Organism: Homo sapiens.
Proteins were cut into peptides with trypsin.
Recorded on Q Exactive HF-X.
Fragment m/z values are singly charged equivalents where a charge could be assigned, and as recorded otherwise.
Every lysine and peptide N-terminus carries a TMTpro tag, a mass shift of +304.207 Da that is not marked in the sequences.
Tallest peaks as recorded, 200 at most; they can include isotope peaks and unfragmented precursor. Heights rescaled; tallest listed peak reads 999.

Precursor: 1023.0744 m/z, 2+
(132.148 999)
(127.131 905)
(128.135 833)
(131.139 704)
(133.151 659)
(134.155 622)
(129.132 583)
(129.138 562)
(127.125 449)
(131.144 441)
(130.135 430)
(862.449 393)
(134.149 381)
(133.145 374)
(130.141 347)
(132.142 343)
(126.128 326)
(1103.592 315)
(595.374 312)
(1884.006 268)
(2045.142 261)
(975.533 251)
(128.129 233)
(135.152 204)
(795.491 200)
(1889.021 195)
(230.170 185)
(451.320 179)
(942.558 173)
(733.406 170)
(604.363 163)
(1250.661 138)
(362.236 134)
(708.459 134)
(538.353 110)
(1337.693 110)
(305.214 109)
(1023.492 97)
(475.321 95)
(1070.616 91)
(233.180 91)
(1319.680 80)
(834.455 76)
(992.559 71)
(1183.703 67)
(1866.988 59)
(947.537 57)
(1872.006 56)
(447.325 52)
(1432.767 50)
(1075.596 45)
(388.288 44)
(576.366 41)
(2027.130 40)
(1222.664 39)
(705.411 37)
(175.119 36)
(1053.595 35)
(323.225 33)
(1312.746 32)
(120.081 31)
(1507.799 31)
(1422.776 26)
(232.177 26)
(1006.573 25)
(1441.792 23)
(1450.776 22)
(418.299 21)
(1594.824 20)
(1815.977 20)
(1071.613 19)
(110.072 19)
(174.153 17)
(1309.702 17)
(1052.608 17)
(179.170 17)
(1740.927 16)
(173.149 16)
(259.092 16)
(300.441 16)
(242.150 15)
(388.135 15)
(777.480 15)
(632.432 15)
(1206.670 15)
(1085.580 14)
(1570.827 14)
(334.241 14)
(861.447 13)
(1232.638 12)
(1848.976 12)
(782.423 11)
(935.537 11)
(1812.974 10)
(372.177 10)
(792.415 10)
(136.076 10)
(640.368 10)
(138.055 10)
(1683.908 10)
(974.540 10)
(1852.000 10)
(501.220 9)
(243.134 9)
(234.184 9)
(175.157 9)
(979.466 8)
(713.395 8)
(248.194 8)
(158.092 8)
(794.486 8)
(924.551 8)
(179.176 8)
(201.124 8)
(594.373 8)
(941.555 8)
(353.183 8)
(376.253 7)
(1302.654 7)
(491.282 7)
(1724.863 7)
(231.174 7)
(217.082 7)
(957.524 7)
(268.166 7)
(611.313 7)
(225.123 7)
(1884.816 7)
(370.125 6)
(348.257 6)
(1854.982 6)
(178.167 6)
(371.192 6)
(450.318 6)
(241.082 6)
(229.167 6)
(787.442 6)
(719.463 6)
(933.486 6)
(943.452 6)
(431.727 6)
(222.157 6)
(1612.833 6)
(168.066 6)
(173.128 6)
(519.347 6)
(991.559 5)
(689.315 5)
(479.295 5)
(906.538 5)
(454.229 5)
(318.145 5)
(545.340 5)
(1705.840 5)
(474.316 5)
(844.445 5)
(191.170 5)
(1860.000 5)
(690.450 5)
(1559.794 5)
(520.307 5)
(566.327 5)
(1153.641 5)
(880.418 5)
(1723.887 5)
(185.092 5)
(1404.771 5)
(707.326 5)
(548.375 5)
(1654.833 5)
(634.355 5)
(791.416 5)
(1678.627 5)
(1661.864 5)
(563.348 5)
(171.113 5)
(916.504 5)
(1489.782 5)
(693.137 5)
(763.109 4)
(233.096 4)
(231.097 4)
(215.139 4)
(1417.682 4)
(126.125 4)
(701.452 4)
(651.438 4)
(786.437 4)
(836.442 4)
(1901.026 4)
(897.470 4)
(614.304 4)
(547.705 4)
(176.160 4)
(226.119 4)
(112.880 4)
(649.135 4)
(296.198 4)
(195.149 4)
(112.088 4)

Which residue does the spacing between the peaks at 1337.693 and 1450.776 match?
A difference of 113.083 is observed; it matches leucine or isoleucine (L/I), residue mass 113.084.

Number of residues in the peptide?
Number of residues: 13.

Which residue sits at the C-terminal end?
K, that is, lysine.

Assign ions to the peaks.
F immonium at 120.081 | tag reporter at 126.125 | tag reporter at 126.128 | tag reporter at 127.125 | tag reporter at 127.131 | tag reporter at 128.129 | tag reporter at 128.135 | tag reporter at 129.132 | tag reporter at 129.138 | tag reporter at 130.135 | tag reporter at 130.141 | tag reporter at 131.139 | tag reporter at 131.144 | tag reporter at 132.142 | tag reporter at 132.148 | tag reporter at 133.145 | tag reporter at 133.151 | tag reporter at 134.149 | tag reporter at 134.155 | tag reporter at 135.152 | internal LG at 171.113 | internal SL-CO at 173.128 | internal SL at 201.124 | internal LE-CO at 215.139 | internal LE-H2O at 225.123 | internal EE-CO at 231.097 | internal EE-H2O at 241.082 | internal LQ at 242.150 | internal LE at 243.134 | internal EE at 259.092 | whole tag at 305.214 | a1 at 334.241 | internal ELQ-H2O at 353.183 | b1 at 362.236 | internal EEE-H2O at 370.125 | internal ELQ at 371.192 | internal LEE at 372.177 | internal EEE at 388.135 | a2 at 447.325 | y1 at 451.320 | b2 at 475.321 | internal LEEE at 501.220 | y2 at 538.353 | a3 at 576.366 | y3 at 595.374 | b3 at 604.363 | y4-H2O at 690.450 | a4 at 705.411 | y4 at 708.459 | b4 at 733.406 | y5-H2O at 777.480 | y5 at 795.491 | a5 at 834.455 | b5-H2O at 844.445 | b5 at 862.449 | y6-H2O at 924.551 | y6 at 942.558 | a6 at 947.537 | b6-H2O at 957.524 | b6 at 975.533 | y7-H2O at 1052.608 | y7-NH3 at 1053.595 | y7 at 1070.616 | y7 13C at 1071.613 | a7 at 1075.596 | b7-H2O at 1085.580 | b7 at 1103.592 | y8 at 1183.703 | a8 at 1222.664 | b8 at 1250.661 | a9 at 1309.702 | y9 at 1312.746 | b9-H2O at 1319.680 | b9 at 1337.693 | a10 at 1422.776 | b10-H2O at 1432.767 | y10 at 1441.792 | b10 at 1450.776 | b11-H2O at 1489.782 | b11 at 1507.799 | y11 at 1570.827 | b12 at 1594.824 | y12 at 1683.908 | parent at 2045.142

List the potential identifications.
GLEEELQFSLGSK, very high, 99%

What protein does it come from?
Complement C4-A (C4A, P0C0L4), residues 1353 to 1365 (shared; other genes: 1).

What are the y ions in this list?
y1, y2, y3, y4, y5, y6, y7, y8, y9, y10, y11 and y12.

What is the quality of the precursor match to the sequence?
The m/z should be 1023.0742 in theory, so the error is +0.2 ppm.

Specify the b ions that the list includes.
b1, b2, b3, b4, b5, b6, b7, b8, b9, b10, b11 and b12.